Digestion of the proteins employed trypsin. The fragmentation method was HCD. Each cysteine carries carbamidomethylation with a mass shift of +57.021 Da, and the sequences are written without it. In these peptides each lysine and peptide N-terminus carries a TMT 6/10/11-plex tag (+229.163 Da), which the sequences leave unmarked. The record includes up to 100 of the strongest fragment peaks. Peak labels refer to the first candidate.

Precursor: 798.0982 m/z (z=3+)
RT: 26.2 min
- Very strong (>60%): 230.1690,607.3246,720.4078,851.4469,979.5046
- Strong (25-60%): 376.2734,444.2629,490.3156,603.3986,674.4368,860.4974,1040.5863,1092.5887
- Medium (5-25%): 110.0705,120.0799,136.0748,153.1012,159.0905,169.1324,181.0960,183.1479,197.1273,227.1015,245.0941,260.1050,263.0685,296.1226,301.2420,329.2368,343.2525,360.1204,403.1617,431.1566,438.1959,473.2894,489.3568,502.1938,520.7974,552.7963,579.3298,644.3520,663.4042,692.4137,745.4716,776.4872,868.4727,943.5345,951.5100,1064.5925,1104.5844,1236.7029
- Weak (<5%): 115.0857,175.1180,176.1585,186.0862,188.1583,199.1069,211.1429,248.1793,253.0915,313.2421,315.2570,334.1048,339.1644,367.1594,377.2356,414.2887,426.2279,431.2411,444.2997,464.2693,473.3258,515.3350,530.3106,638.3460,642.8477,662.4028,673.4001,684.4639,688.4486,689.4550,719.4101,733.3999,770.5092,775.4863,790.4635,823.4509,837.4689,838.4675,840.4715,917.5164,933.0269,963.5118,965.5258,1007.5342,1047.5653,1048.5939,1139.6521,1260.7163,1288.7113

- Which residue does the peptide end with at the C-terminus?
  K (lysine).

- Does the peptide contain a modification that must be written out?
  Yes. What should be reported: oxidation on M11.

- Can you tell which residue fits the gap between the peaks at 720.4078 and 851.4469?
  Observed difference: 131.0391. Matching residue: methionine (M). Residue mass: 131.0405.

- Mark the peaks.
  376.2734 y1, 490.3156 y2, 603.3986 y3, 674.4368 y4, 745.4716 y5, 860.4974 y6, 1007.5342 y7, 1104.5844 y8, 552.7963 y8(2+), 329.2368 b1, 444.2629 b2, 607.3246 b3, 720.4078 b4, 851.4469 b5, 979.5046 b6, 1092.5887 b7, 1288.7113 b9, 473.2894 y2-17, 943.5345 y7-64, 1040.5863 y8-64, 520.7974 y8-64(2+), 1139.6521 y9-64, 1236.7029 y10-64, 301.2420 a1, 579.3298 a3, 692.4137 a4, 823.4509 a5, 951.5100 a6, 1064.5925 a7, 1260.7163 a9, 169.1324 int PV-28, 183.1479 int LP-28, 197.1273 int PV, 211.1429 int LP, 245.0941 int PM(+15.99), 260.1050 int MQ, 263.0685 int M(+15.99)D, 334.1048 int M(+15.99)DA, 360.1204 int PM(+15.99)D, 431.1566 int PM(+15.99)DA, 502.1938 int PM(+15.99)DAA, 136.0748 imm. Y, 230.1690 cleaved tag

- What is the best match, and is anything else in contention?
  VDYIMQLPVPM(+15.99)DAALNK
Conf.: firm